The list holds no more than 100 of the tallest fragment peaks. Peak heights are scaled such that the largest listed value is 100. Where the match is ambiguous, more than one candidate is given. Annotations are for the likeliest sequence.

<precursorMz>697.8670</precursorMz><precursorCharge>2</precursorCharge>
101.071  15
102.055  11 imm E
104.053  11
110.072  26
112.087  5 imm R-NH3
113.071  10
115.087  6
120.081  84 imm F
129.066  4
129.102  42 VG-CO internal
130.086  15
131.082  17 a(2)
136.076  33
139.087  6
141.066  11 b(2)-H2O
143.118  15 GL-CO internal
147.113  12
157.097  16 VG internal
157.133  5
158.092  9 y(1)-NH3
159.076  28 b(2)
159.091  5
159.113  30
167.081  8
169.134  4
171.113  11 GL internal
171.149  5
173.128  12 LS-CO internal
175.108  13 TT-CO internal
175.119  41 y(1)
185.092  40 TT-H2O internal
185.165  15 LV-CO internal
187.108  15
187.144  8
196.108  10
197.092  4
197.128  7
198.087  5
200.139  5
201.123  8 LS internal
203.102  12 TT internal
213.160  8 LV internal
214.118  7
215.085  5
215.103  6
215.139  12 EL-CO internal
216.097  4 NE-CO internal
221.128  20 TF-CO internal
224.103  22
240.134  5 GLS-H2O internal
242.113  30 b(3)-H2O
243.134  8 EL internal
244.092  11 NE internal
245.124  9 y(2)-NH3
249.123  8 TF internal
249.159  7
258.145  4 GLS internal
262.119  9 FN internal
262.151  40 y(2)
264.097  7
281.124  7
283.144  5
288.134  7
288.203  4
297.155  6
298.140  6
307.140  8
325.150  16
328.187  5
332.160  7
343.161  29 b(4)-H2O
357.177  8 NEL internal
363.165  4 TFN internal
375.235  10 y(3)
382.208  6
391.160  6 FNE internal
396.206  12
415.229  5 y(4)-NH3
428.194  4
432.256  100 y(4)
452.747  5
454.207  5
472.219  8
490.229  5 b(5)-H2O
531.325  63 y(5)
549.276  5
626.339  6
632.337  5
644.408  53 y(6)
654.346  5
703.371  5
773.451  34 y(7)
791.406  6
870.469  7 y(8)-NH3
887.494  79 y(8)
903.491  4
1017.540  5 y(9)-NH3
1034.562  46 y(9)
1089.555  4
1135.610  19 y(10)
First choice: GTTTFNELVGLSR 99%
Molecular formula: C60H99N17O21; Bonds covered: 11 of 12; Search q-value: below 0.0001; Residues whose order the peaks leave open: G1-T2
Another precursor seems to contribute: KPELDAHLVADSIASQLER (3+), giving y(5) 632.337, b(6) 654.346, y(6) 703.371, b(7) 791.406, y(8) 903.491, y(10) 1089.555

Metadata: Species of origin: Aliivibrio salmonicida LFI1238. Digestion of the proteins employed trypsin. The instrument was Q Exactive, and the fragmentation method was HCD.